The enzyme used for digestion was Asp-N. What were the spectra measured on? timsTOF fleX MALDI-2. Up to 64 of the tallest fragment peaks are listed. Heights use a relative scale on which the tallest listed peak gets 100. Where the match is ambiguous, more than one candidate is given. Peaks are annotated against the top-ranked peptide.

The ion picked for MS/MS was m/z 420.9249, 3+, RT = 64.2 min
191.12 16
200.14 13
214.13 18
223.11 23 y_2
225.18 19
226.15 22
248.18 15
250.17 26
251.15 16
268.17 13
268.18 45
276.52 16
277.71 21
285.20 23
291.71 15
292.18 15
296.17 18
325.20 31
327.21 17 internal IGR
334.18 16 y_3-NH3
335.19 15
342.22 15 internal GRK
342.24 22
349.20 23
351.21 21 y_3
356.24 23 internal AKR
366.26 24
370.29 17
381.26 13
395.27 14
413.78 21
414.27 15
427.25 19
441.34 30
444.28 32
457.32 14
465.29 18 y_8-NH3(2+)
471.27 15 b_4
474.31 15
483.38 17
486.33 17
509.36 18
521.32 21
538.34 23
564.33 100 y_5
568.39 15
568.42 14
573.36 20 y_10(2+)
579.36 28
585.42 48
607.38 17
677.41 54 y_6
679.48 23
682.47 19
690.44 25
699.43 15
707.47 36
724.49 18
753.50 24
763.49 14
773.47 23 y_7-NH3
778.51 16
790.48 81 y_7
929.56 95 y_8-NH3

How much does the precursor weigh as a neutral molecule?
The value is 1259.753 Da, the product of (m/z − 1.00728) and 3.

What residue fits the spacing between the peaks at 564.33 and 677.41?
The observed gap, 113.08, agrees with the residue mass of leucine or isoleucine (L/I), 113.08.

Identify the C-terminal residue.
Glycine, G.

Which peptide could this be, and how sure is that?
DAKRLIGRKFG
Certainty: confident

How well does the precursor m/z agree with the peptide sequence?
Calculated m/z 420.9227 implies an error of +5.3 ppm.

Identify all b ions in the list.
b4.

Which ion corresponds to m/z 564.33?
The signal at m/z 564.33 corresponds to y_5, namely the last 5 residues (GRKFG), charge 1+.

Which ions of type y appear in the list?
y2, y3, y5, y6, y7 and y10.